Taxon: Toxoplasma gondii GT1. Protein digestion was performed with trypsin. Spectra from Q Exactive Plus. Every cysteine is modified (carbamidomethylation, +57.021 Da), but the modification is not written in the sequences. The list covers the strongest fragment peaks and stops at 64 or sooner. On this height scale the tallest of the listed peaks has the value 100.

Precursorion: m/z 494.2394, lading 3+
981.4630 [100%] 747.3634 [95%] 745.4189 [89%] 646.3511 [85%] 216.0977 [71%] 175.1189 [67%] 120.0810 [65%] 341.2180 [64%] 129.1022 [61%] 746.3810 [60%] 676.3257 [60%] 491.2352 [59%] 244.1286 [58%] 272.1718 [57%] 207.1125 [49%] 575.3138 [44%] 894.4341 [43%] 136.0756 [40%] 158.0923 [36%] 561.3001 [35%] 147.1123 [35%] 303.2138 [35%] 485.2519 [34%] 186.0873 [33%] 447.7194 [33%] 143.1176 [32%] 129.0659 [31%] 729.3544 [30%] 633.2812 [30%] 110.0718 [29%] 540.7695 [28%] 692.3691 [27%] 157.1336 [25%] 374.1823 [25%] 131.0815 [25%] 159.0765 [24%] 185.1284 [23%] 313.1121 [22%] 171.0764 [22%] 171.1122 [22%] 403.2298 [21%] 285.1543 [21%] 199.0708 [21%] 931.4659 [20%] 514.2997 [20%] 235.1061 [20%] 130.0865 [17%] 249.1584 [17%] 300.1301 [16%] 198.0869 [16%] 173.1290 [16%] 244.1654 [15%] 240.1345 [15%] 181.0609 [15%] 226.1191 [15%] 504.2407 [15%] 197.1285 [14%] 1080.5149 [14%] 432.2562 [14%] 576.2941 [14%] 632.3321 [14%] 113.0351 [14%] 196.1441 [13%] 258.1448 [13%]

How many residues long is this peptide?
The peptide has 13 residues.

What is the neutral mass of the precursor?
From (m/z − 1.00728) × 3 we get 1479.696 Da.

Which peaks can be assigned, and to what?
120.0810 -> F immonium, 143.1176 -> int. AV-CO, 158.0923 -> y1-NH3, 171.1122 -> int. AV, 175.1189 -> y1, 186.0873 -> int. NA, 198.0869 -> b2-H2O, 199.0708 -> b2-NH3, 207.1125 -> int. SF-CO, 216.0977 -> b2, 235.1061 -> int. SF, 240.1345 -> int. EK-H2O, 258.1448 -> int. EK, 285.1543 -> int. NAV, 300.1301 -> int. NNA, 303.2138 -> y2, 313.1121 -> b3-NH3, 374.1823 -> y6^2, 432.2562 -> y3, 447.7194 -> y7^2, 491.2352 -> y8^2, 540.7695 -> y9^2, 561.3001 -> y4, 576.2941 -> y10^2, 676.3257 -> y5, 729.3544 -> y6-H2O, 747.3634 -> y6, 894.4341 -> y7, 981.4630 -> y8

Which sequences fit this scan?
TNNAVSFADEEKR - 0.99

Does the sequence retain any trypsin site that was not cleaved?
1, located after K12.